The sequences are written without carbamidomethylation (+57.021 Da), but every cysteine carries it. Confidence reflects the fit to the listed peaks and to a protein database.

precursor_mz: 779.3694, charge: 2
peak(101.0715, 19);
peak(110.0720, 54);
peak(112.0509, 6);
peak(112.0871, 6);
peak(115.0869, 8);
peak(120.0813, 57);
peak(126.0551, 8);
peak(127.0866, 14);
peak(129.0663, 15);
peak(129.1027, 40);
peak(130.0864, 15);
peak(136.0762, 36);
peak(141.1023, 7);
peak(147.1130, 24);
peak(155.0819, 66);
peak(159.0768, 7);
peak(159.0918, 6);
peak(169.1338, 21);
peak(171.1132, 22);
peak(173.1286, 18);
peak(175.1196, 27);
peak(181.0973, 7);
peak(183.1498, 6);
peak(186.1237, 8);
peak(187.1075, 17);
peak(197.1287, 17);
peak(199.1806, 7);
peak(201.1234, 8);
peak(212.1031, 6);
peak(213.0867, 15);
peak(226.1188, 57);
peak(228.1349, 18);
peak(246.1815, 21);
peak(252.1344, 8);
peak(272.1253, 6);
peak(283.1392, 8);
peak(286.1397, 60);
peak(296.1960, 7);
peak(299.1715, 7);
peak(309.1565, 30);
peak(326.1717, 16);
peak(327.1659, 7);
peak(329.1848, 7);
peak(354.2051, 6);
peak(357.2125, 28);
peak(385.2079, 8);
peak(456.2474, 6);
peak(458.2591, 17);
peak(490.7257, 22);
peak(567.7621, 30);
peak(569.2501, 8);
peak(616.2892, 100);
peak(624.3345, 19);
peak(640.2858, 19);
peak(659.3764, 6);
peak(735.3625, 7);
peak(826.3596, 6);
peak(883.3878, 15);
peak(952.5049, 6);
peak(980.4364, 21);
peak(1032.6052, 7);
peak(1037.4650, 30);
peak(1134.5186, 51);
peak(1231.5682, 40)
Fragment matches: 175.1196 -> y1 | 569.2501 -> y4 | 640.2858 -> y5 | 826.3596 -> y6 | 883.3878 -> y7 | 980.4364 -> y8 | 490.7257 -> y8²⁺ | 1037.4650 -> y9 | 1134.5186 -> y10 | 567.7621 -> y10²⁺ | 1231.5682 -> y11 | 616.2892 -> y11²⁺ | 155.0819 -> b2 | 226.1188 -> b3 | 327.1659 -> b4 | 309.1565 -> b4-H2O | 127.0866 -> a2 | 299.1715 -> a4 | 101.0715 -> int GA-CO | 129.0663 -> int GA | 212.1031 -> int GPG | 252.1344 -> int PPG | 112.0871 -> immonium R-NH3 | 120.0813 -> immonium F | 159.0918 -> immonium W
Suggested sequence: PGATPPGPGWAFSCR, 99%
PTMs: only the fixed ones
Elemental formula: C70H100N20O19S
Calculated mass: 1556.7194 Da
Error: +3.1 ppm
Bonds covered: 11 of 14
From protein: Ras-interacting protein 1 (RASIP1, Q5U651)

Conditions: Derived from Homo sapiens. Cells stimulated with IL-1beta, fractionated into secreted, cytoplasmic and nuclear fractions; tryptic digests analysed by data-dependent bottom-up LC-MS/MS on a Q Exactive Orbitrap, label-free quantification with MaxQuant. The sample: strain: HUVEC (primary human umbilical vein endothelial cells); material: endothelial cells; treatment: interleukin 1-beta; extract: nuclear protein fraction; method: label-free DDA, Q Exactive. The digesting enzyme was trypsin. Fragmented using HCD.